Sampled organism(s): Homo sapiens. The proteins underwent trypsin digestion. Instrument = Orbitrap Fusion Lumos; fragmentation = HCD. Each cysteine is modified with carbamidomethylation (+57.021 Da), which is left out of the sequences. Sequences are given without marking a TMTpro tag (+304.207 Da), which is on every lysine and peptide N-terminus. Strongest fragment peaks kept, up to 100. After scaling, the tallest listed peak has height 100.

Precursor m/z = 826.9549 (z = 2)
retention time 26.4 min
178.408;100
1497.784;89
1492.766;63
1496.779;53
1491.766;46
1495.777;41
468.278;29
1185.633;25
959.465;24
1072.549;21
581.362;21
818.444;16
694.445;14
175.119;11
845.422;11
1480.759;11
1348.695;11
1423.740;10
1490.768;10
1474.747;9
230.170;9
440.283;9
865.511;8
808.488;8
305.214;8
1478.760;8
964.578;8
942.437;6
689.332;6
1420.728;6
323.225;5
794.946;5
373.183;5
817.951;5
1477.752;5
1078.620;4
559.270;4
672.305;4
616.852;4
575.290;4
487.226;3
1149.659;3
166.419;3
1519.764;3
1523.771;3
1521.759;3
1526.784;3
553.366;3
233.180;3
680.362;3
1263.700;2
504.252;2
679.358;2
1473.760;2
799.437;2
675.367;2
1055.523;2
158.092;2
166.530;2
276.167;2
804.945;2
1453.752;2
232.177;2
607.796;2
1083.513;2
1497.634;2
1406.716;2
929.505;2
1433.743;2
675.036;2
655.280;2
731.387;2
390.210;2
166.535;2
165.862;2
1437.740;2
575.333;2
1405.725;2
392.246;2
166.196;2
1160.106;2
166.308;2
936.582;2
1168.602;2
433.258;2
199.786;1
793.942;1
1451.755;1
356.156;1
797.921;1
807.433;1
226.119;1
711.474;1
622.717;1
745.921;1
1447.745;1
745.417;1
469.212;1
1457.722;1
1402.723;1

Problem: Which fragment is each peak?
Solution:
mz,ion
468.278,b1
1185.633,y11
959.465,y9
1072.549,y10
581.362,b2
818.444,p-NH3 2+
694.445,b3
175.119,y1
845.422,y8
440.283,a1
865.511,b5
808.488,b4
305.214,cleaved tag
964.578,b6
942.437,y9-NH3
689.332,y6
373.183,y3-NH3
817.951,p-H2O 2+
1078.620,b7
672.305,y6-NH3
575.290,y5
487.226,y4-NH3
1149.659,b8
553.366,a2
1263.700,b9
504.252,y4
1055.523,y10-NH3
158.092,y1-NH3
276.167,y2
390.210,y3
936.582,a6
1168.602,y11-NH3

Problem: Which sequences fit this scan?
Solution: YLINGVNANNTR
Certainty: 99%

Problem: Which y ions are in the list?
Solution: y1, y2, y3, y4, y5, y6, y8, y9, y10 and y11.

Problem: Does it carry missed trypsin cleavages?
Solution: No.